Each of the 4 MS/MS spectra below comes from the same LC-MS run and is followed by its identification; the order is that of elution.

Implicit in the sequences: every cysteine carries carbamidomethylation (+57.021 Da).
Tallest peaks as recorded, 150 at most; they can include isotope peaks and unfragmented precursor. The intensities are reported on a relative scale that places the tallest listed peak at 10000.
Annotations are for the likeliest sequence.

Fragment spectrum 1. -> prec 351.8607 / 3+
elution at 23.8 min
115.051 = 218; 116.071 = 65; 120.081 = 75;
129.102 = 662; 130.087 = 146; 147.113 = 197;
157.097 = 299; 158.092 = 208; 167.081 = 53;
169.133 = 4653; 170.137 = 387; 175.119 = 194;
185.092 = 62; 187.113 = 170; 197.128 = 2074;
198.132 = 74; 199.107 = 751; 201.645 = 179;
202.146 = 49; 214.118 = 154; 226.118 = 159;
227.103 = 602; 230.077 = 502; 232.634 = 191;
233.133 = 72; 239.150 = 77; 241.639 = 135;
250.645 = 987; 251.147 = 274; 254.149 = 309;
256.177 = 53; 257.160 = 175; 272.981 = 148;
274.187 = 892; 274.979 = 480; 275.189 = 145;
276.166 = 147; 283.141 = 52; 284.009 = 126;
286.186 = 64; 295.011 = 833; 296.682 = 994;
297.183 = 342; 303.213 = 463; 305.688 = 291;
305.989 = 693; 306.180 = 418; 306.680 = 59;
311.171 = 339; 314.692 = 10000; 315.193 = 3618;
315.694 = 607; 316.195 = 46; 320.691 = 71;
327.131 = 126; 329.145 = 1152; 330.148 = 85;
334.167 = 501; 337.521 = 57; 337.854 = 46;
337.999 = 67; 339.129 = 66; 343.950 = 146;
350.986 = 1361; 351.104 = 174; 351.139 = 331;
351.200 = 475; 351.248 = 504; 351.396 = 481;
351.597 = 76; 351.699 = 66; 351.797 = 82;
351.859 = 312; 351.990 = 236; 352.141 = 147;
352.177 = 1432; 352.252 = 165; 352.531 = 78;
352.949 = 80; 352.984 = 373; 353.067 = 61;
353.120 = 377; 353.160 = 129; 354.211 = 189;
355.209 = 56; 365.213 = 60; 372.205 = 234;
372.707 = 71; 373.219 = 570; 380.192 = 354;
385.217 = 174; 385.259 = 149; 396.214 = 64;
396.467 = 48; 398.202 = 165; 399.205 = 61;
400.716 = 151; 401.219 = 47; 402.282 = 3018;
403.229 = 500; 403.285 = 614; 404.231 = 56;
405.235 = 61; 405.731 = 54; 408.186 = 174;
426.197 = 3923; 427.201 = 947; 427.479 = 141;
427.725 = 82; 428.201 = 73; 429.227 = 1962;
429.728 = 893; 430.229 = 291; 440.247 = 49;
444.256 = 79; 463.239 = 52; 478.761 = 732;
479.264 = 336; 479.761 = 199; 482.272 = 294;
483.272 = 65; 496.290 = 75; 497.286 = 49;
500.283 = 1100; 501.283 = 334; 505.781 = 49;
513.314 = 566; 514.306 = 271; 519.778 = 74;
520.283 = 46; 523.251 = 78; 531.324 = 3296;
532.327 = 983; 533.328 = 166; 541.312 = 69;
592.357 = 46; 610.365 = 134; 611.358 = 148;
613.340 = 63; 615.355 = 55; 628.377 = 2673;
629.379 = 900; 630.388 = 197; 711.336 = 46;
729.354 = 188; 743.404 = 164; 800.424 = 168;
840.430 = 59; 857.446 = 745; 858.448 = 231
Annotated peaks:
115.051	int. GG
129.102	y1-H2O
130.087	y1-NH3
147.113	y1
157.097	int. VG
169.133	a2
170.137	a2 M+1
197.128	b2
198.132	b2 M+1
199.107	int. PE-CO
201.645	y3^2+
202.146	y3^2+ M+1
214.118	int. VGG
227.103	int. PE
230.077	int. GGD
254.149	b3
256.177	int. VR
257.160	y4-H2O^2+
286.186	y2-NH3
303.213	y2
305.688	y5-H2O^2+
306.180	y5-NH3^2+
306.680	y5-NH3^2+ M+1
311.171	b4
314.692	y5^2+
315.193	y5^2+ M+1
315.694	y5^2+ M+2
316.195	y5^2+ M+3
327.131	int. GGDP
329.145	int. VGGD
330.148	int. VGGD M+1
351.859	precursor^3+
372.205	y6^2+
372.707	y6^2+ M+1
385.217	int. EVR
385.259	y3-NH3
398.202	a5
399.205	a5 M+1
400.716	y7^2+
401.219	y7^2+ M+1
402.282	y3
403.285	y3 M+1
408.186	b5-H2O
426.197	b5
427.201	b5 M+1
428.201	b5 M+2
429.227	y8^2+
429.728	y8^2+ M+1
430.229	y8^2+ M+2
478.761	y9^2+
479.264	y9^2+ M+1
482.272	int. PEVR
483.272	int. PEVR M+1
513.314	y4-H2O
523.251	b6
531.324	y4
532.327	y4 M+1
533.328	y4 M+2
610.365	y5-H2O
628.377	y5
629.379	y5 M+1
630.388	y5 M+2
743.404	y6
800.424	y7
857.446	y8
858.448	y8 M+1
Possible identities:
1. PVGGDPEVRK (confidence 0.99)
Calculated mass: 1052.5615 Da
Error: -1.1 ppm
Species: Homo sapiens

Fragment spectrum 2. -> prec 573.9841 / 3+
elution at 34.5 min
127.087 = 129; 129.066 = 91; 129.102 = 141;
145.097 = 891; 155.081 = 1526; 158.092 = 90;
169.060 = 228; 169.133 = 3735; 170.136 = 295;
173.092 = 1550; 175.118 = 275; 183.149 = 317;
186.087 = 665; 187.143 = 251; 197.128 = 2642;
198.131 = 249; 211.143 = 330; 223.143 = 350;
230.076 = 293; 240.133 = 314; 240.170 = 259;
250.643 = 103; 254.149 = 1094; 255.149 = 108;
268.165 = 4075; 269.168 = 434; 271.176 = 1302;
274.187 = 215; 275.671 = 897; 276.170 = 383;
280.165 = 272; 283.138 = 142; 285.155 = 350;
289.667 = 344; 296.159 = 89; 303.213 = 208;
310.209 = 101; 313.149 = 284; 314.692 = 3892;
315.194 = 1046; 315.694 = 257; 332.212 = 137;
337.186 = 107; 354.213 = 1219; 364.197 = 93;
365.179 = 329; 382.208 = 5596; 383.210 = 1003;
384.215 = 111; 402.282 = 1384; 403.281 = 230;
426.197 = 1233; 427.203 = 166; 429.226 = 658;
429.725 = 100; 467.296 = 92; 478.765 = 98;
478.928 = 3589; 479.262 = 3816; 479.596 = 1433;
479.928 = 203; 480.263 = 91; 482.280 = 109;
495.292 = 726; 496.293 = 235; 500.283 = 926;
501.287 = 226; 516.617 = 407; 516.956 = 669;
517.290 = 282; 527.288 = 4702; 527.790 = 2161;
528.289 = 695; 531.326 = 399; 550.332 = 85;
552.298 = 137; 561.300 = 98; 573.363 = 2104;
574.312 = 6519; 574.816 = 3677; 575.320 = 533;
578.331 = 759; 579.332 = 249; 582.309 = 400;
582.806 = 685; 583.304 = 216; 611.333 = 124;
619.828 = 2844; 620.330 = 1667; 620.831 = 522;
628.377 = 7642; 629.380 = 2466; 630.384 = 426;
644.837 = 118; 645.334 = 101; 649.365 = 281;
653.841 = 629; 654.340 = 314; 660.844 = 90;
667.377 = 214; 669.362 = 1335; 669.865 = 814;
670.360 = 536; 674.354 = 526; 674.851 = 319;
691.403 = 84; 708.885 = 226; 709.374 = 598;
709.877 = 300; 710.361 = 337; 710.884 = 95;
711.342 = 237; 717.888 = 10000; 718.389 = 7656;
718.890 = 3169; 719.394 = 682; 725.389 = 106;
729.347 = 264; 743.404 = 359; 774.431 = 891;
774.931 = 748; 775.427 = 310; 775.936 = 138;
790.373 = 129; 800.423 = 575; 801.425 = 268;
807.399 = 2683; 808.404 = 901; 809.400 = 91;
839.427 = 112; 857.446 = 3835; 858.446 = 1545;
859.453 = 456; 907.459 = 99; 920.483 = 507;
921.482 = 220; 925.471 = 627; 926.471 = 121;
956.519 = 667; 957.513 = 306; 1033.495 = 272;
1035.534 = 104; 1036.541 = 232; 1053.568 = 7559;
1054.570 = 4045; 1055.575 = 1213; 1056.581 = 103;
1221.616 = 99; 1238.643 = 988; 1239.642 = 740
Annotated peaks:
129.102	y1-H2O
145.097	a2
155.081	b2-H2O
158.092	int. GQ-CO
169.133	int. PV-CO
170.136	int. PV-CO M+1
173.092	b2
183.149	int. LP-CO
186.087	int. GQ
197.128	int. PV
198.131	int. PV M+1
211.143	int. LP
230.076	int. GGD
254.149	int. PVG
268.165	b3-H2O
269.168	b3-H2O M+1
283.138	int. GQP
285.155	int. VGQ
303.213	y2
314.692	y5^2+
315.194	y5^2+ M+1
315.694	y5^2+ M+2
382.208	int. PVGQ
383.210	int. PVGQ M+1
384.215	int. PVGQ M+2
402.282	y3
403.281	y3 M+1
426.197	int. PVGGD
427.203	int. PVGGD M+1
429.226	y8^2+
429.725	y8^2+ M+1
478.765	y9^2+
478.928	y14^3+
479.262	int. PVGQP
480.263	int. PVGQP M+1
527.288	y10^2+
527.790	y10^2+ M+1
528.289	y10^2+ M+2
531.326	y4
578.331	int. PVGQPV
579.332	int. PVGQPV M+1
582.309	y11-H2O^2+
582.806	y11-NH3^2+
583.304	y11-NH3^2+ M+1
619.828	y12^2+
620.330	y12^2+ M+1
620.831	y12^2+ M+2
628.377	y5
629.380	y5 M+1
630.384	y5 M+2
649.365	b7-H2O
660.844	y13-NH3^2+
667.377	b7
669.362	y13^2+
669.865	y13^2+ M+1
670.360	y13^2+ M+2
708.885	y14-H2O^2+
709.374	y14-NH3^2+
709.877	y14-NH3^2+ M+1
717.888	y14^2+
718.389	y14^2+ M+1
718.890	y14^2+ M+2
719.394	y14^2+ M+3
725.389	y6-H2O
743.404	y6
774.431	y15^2+
774.931	y15^2+ M+1
775.427	y15^2+ M+2
775.936	y15^2+ M+3
800.423	y7
801.425	y7 M+1
857.446	y8
858.446	y8 M+1
859.453	y8 M+2
956.519	y9
1036.541	y10-NH3
1053.568	y10
1054.570	y10 M+1
1055.575	y10 M+2
1056.581	y10 M+3
1221.616	y12-NH3
1238.643	y12
1239.642	y12 M+1
Possible identities:
1. ATLPVGQPVGGDPEVRK (confidence 0.99)
Calculated mass: 1718.9315 Da
Error: -0.6 ppm
Species: Homo sapiens

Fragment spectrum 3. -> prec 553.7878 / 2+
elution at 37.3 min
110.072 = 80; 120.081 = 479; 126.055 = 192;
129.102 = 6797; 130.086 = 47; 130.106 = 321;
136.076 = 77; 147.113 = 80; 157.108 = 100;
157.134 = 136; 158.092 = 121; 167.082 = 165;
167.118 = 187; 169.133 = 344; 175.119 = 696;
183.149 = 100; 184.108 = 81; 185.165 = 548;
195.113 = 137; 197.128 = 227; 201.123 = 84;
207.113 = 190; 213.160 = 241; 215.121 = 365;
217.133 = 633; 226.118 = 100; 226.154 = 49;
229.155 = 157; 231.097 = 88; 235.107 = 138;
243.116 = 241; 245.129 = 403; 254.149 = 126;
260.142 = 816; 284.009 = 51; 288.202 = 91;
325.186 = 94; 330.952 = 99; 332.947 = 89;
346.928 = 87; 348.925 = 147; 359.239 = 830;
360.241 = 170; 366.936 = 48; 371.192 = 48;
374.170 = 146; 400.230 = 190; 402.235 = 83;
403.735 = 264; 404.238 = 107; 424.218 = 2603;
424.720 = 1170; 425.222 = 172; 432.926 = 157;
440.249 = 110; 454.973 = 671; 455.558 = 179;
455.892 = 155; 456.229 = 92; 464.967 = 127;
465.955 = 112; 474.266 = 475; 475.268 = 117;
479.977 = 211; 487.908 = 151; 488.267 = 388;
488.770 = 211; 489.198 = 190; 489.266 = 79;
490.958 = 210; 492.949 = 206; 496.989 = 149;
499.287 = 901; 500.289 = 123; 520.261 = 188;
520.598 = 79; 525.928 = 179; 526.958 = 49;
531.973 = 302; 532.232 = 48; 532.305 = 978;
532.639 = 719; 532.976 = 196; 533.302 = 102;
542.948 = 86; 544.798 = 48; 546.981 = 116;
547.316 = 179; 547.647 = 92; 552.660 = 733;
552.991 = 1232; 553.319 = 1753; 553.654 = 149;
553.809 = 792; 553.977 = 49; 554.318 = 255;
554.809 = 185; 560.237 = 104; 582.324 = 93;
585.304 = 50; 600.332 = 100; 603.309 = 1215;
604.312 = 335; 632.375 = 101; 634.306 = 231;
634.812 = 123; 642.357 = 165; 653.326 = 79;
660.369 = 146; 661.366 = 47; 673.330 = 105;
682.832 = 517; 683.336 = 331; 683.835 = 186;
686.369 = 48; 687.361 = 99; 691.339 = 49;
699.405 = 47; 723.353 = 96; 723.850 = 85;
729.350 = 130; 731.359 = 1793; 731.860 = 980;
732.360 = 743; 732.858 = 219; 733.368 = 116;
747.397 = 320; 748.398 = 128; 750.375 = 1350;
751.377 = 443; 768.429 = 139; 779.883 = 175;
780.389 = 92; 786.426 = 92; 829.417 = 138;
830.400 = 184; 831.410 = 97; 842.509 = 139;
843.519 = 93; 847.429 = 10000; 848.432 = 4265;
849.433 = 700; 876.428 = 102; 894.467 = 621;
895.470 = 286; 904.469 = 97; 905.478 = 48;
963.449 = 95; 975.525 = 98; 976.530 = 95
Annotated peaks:
120.081	immonium F
157.108	y1-H2O
158.092	y1-NH3
175.119	y1
217.133	int. PF-CO
226.154	int. KP
243.116	b2-NH3
245.129	int. PF
260.142	b2
288.202	y2
359.239	y3
360.241	y3 M+1
374.170	int. PFE
424.218	y7^2+
424.720	y7^2+ M+1
425.222	y7^2+ M+2
474.266	y4
475.268	y4 M+1
488.267	y8^2+
488.770	y8^2+ M+1
489.198	int. PFED
560.237	int. PFEDA
603.309	y5
604.312	y5 M+1
750.375	y6
751.377	y6 M+1
829.417	y7-H2O
830.400	y7-NH3
831.410	y7-NH3 M+1
847.429	y7
848.432	y7 M+1
849.433	y7 M+2
975.525	y8
976.530	y8 M+1
Possible identities:
1. MKPFEDALR (confidence 0.99)
Calculated mass: 1105.5590 Da
Error: +1.8 ppm
Species: Homo sapiens

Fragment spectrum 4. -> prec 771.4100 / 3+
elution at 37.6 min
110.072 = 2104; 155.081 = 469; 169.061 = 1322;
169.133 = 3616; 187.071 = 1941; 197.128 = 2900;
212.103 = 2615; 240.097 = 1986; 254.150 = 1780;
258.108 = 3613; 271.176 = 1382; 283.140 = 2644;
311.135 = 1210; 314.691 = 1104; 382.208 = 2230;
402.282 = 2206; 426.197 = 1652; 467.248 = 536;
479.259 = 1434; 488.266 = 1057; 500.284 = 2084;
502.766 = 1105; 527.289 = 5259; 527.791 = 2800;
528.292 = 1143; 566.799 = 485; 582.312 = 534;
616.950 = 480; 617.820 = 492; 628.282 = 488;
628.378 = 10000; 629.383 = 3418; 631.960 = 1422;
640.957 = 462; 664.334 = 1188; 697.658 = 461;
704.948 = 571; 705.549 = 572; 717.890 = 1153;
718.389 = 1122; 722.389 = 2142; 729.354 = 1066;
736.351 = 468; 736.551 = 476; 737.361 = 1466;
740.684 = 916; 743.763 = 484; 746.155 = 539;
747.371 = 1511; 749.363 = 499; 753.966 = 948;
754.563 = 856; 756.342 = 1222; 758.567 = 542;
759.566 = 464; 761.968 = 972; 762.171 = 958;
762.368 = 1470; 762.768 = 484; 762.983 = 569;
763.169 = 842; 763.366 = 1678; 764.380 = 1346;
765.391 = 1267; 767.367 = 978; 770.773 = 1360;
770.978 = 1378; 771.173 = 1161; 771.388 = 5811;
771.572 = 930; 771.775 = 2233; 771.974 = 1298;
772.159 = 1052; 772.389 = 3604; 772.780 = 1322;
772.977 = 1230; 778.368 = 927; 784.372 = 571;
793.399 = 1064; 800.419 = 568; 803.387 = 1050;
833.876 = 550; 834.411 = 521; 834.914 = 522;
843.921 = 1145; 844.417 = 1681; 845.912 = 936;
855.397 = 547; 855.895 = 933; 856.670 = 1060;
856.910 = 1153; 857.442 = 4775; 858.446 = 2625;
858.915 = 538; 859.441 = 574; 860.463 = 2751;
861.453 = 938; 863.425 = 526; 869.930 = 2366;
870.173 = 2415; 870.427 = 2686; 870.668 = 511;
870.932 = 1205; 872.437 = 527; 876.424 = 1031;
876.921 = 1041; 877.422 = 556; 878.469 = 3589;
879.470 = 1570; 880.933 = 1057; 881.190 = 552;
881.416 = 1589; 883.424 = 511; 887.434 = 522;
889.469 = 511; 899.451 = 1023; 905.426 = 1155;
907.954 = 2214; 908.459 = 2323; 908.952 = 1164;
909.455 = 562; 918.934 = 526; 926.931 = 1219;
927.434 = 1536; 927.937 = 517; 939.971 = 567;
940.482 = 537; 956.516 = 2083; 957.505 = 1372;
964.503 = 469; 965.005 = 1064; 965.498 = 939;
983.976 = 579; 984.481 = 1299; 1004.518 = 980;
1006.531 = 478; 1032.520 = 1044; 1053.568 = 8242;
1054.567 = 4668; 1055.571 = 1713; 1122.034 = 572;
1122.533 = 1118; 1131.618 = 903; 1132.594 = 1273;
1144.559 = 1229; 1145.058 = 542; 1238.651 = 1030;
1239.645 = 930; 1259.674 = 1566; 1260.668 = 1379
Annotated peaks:
110.072	immonium H
212.103	b4^2+
254.150	int. PVG
283.140	int. GQP
314.691	y5^2+
382.208	int. PVGQ
402.282	y3
426.197	int. PVGGD
479.259	b10-H2O^2+
488.266	b10^2+
527.289	y10^2+
527.791	y10^2+ M+1
528.292	y10^2+ M+2
582.312	y11-H2O^2+
628.378	y5
629.383	y5 M+1
664.334	b7
717.890	y14^2+
718.389	y14^2+ M+1
747.371	b8-H2O
800.419	y7
857.442	y8
858.446	y8 M+1
859.441	y8 M+2
860.463	y17^2+
878.469	b9
879.470	b9 M+1
956.516	y9
957.505	b10-H2O
1053.568	y10
1054.567	y10 M+1
1055.571	y10 M+2
1131.618	b12
1238.651	y12
1239.645	y12 M+1
1259.674	b13
1260.668	b13 M+1
Possible identities:
1. TPSHLGATLPVGQPVGGDPEVRK (confidence 0.90)
Calculated mass: 2311.2284 Da
Error: -8.8 ppm
Species: Homo sapiens

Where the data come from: The sample was obtained from Homo sapiens. Fragmentation technique: HCD.